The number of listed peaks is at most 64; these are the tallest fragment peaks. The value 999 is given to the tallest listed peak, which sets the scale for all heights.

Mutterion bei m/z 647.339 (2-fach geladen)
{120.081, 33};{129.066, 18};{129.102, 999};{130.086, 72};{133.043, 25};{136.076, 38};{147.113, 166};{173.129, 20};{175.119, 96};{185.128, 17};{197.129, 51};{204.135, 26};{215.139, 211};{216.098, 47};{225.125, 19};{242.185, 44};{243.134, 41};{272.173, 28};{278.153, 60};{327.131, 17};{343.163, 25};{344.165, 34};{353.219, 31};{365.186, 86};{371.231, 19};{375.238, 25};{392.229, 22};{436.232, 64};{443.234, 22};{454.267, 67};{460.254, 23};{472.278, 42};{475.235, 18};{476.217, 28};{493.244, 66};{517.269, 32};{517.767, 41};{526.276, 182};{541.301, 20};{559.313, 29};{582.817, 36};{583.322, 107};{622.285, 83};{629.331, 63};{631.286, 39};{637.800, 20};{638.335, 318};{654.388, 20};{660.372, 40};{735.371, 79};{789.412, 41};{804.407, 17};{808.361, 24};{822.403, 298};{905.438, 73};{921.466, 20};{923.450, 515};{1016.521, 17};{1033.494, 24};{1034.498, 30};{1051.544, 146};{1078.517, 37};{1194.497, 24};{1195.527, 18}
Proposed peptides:
* ELKTSLEQSMK (prob. 99%)
Mods: none; Explained intensity: 78%; Bond coverage: 10 of 10; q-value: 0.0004; Taxon: Dicentrarchus labrax; Specificity: one end was not made by the enzyme
Peak assignments: y1-H2O 129.102, y8 923.450, prec-H2O++ 638.335, y7 822.403, a2 215.139, y9++ 526.276, y1 147.113, y9 1051.544, y3 365.186, y5 622.285, y6 735.371, y8-H2O 905.438, y1-NH3 130.086, b4-H2O 454.267, y4 493.244, y2 278.153, internal-QS 216.098, internal-LK 242.185, b4 472.278, b2 243.134, y9-NH3++ 517.767, y10++ 582.817, y9-H2O++ 517.269, b3-H2O 353.219, b5 559.313, y4-NH3 476.217, b6-H2O 654.388, b5-H2O 541.301, b3 371.231, b2-H2O 225.125, y4-H2O 475.235, b9 1016.521

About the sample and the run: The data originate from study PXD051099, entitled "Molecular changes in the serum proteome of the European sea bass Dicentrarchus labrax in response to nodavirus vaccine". In terms of species, the sample is from Dicentrarchus labrax. Experimental condition: material: blood serum. For digestion, trypsin was used. The peptides were measured on Orbitrap Exploris 480.